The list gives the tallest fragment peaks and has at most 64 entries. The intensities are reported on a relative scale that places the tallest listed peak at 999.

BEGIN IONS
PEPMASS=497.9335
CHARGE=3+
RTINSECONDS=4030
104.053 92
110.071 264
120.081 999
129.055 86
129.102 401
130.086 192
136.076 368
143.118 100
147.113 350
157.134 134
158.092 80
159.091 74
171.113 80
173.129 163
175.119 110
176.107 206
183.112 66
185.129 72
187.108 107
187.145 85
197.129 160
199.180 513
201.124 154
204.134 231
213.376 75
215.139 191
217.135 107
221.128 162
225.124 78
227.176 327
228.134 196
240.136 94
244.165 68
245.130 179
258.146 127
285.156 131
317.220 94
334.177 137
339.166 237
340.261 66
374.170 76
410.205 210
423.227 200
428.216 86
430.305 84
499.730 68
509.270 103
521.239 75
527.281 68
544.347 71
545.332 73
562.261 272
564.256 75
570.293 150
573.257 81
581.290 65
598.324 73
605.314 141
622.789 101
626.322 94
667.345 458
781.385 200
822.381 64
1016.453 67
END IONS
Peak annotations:
120.08 → imm. F
129.10 → y1-H2O
130.09 → y1-NH3
147.11 → y1
215.14 → a2
225.12 → b2-H2O
258.15 → y2-H2O
285.16 → int. NAV
334.18 → y5^2
339.17 → b3-H2O
410.21 → b4-H2O
423.23 → y3
428.22 → b4
509.27 → b5-H2O
521.24 → int. PFFE
527.28 → b5
570.29 → y4
581.29 → b6-NH3
598.32 → b6
667.35 → y5
781.39 → y6
Assignment: ELNAVAINPFFEK (prob. 99%)
Molecular formula: C70H106N16O20; Mass error: +1.2 ppm; Explained intensity: 44%; Cleavages seen: 8 of 12; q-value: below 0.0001; Neutral mass: 1490.779 Da; Order not fixed by the main ion series: E1-A4, F11-E12
Probable second peptide in the scan: IIIINGPNLNLLGK [z=3] - y2 204.13, b2 227.18, y3 317.22, b3 340.26, y4 430.31, y5 544.35

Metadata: Species: Maribacter sp. MAR_2009_72. The sample: strain: MAR_2009_72 (DSM 29384); material: cells; medium: HaHa_100V with 0.3 g/L casamino acids; treatment: galactose; dose: 2 g/L; time: harvest at OD600 0.25. Protease: trypsin. Instrument used: Q Exactive HF. Fragmentation used: HCD.